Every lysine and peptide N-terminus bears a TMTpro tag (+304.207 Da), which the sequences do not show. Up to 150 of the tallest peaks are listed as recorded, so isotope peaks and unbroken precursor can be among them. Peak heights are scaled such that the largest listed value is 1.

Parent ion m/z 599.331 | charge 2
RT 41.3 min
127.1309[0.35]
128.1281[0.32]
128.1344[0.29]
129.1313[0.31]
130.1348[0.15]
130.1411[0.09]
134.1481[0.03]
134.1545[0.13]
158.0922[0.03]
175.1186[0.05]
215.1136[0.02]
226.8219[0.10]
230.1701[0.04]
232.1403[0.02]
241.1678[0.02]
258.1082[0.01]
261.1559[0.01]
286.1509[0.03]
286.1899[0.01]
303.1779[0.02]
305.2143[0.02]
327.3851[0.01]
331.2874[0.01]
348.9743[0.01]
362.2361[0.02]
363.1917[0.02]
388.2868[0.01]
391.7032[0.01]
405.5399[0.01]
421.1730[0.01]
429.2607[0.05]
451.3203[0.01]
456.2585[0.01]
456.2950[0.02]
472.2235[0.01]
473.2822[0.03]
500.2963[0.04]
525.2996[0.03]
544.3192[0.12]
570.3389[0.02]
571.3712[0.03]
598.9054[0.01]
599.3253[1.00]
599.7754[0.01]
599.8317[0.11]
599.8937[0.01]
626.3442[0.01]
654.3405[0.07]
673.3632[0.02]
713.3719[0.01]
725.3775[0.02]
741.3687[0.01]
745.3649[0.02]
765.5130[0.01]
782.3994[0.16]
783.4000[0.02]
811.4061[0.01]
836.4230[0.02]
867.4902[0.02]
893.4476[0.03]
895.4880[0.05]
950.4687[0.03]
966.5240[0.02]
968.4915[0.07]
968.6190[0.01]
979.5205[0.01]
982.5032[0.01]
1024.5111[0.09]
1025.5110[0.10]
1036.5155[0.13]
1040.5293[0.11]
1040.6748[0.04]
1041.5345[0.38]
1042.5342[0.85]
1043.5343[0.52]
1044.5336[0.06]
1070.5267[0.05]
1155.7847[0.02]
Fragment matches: [(175.1186, "y1 +R"), (232.1403, "y2 +G"), (303.1779, "y3 +A"), (473.2822, "y5 +GI"), (544.3192, "y6 +A"), (673.3632, "y7 +Q(deam)"), (836.4230, "y8 +Y"), (362.2361, "b1 +G"), (525.2996, "b2 +Y"), (654.3405, "b3 +Q(deam)"), (725.3775, "b4 +A"), (782.3994, "b5 +G"), (895.4880, "b6 +I"), (966.5240, "b7 +A"), (158.0922, "y1-NH3"), (215.1136, "y2-NH3"), (286.1509, "y3-NH3"), (456.2585, "y5-NH3"), (626.3442, "a3"), (867.4902, "a6"), (258.1082, "internal-Q(deam)AG"), (421.1730, "internal-YQ(deam)AG"), (305.2143, "whole tag"), (127.1309, "reporter ion"), (128.1281, "reporter ion"), (128.1344, "reporter ion"), (129.1313, "reporter ion"), (130.1348, "reporter ion"), (130.1411, "reporter ion"), (134.1481, "reporter ion"), (134.1545, "reporter ion"), (783.4000, "b5 13C")]
Top hit: GYQ(deam)AGIAGR [0.99]
Modifications: deamidation on Q3 | Calculated mass: 1196.6474 Da | Explained intensity: 37% | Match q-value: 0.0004 | Measured neutral mass: 1196.647 Da

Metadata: Digestion enzyme: trypsin. MS used: Orbitrap Fusion Lumos.